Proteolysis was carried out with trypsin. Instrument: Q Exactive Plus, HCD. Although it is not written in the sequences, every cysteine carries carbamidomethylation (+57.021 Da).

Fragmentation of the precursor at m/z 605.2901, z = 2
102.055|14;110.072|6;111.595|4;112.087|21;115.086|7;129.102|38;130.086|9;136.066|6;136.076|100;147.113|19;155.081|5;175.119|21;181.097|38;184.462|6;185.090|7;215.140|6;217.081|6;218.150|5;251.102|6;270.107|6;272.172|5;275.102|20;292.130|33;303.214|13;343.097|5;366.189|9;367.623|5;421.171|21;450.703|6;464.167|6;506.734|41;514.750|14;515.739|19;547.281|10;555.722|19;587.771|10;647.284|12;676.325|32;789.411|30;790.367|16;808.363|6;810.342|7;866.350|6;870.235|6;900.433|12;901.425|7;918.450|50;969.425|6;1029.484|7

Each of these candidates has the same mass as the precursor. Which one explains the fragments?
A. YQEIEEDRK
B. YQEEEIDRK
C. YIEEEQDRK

Answer: A
Matched b and y ions by option: 8 for A, 6 for B and 2 for C.

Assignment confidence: 99%
Peak assignments:
- imm E, 102.055
- imm R-NH3, 112.087
- y1-H2O, 129.102
- y1-NH3, 130.086
- imm Y, 136.076
- y1, 147.113
- b2-NH3, 275.102
- b2, 292.130
- y2, 303.214
- b3, 421.171
- y8-H2O++, 514.750
- y4, 547.281
- y5, 676.325
- y6, 789.411
- y7-H2O, 900.433
- y7-NH3, 901.425
- y7, 918.450
- y8-NH3, 1029.484